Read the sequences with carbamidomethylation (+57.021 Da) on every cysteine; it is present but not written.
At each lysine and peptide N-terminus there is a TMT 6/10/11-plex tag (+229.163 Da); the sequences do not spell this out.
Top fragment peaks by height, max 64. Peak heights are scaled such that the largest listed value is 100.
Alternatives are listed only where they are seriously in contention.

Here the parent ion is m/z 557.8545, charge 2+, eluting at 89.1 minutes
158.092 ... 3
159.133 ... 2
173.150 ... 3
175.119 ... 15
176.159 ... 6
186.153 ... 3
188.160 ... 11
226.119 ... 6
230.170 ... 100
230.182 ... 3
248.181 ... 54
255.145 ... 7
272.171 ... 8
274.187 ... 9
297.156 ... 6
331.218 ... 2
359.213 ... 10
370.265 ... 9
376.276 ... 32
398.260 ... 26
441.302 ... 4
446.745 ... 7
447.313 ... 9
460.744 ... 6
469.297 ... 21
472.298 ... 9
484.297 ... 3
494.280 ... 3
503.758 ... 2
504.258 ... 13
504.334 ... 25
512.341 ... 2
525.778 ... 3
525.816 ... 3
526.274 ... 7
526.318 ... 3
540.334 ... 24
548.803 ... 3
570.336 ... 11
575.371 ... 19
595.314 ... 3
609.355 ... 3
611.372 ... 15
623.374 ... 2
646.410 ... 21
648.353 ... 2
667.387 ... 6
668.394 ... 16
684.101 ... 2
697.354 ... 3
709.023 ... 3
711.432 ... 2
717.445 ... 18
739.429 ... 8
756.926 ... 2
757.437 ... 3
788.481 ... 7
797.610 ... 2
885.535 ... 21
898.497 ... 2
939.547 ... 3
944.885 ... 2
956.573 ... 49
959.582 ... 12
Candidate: PAAAAGAK, probability 90%
Modifications: only the fixed ones
Chemical formula: C44[13C]8H89N11[15N]2O13
Precursor error: +2.9 ppm
Share of listed intensity explained: 51%
Backbone bonds with an ion: 7 of 7
Observed mass: 1113.694 Da
Marked peaks: 230.170 is intact tag, 376.276 is y1, 398.260 is b2, 504.334 is y3, 540.334 is b4, 469.297 is b3, 646.410 is y5, 575.371 is y4, 717.445 is y6, 668.394 is b6, 611.372 is b5, 370.265 is a2, 447.313 is y2, 739.429 is b7, 788.481 is y7, 441.302 is a3, 711.432 is a7, 512.341 is a4

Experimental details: Organism of origin: Homo sapiens. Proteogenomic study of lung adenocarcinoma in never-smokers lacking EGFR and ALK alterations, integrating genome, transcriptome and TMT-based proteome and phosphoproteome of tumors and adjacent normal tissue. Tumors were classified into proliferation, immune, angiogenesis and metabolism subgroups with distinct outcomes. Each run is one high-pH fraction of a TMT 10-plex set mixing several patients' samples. Recorded for this sample: material: lung tissue; clinical group: never-smoker lung adenocarcinoma without EGFR or ALK alteration; extract: tryptic peptides, high-pH reversed-phase fraction, global proteome; fraction: 8. Proteolysis was carried out with trypsin. Instrument used: Q Exactive. Fragmentation used: HCD.